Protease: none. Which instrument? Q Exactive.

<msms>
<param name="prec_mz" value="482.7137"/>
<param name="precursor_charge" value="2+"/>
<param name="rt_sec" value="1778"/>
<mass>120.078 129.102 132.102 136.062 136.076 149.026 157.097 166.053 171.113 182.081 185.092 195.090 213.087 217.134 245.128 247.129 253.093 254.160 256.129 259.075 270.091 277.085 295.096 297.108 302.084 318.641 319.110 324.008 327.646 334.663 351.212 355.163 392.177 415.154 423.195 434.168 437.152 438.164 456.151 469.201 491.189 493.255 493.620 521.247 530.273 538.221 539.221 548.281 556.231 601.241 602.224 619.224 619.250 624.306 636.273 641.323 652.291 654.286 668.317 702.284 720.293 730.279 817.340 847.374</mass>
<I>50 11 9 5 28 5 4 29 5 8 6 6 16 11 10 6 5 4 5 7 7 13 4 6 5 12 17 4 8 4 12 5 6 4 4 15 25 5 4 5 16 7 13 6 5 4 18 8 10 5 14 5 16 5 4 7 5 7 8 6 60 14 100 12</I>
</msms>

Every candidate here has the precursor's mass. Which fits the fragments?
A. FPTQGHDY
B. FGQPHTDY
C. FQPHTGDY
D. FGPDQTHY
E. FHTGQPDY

Chosen: A (FPTQGHDY). Matching b and y ions: 11 for A, 6 for B, 6 for C, 3 for D and 6 for E.

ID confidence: almost certain, 99%
Fragment annotation:
imm(F)	120.08
imm(Y)	136.08
y1	182.08
internal GH	195.09
a2	217.13
b2	245.13
internal HD	253.09
y2	297.11
b6++	334.66
b7++	392.18
y3	434.17
y4	491.19
internal PTQGH	521.25
y5-H2O	601.24
y5-NH3	602.22
y5	619.25
internal PTQGHD	636.27
b6	668.32
y6-H2O	702.28
y6	720.29
y7	817.34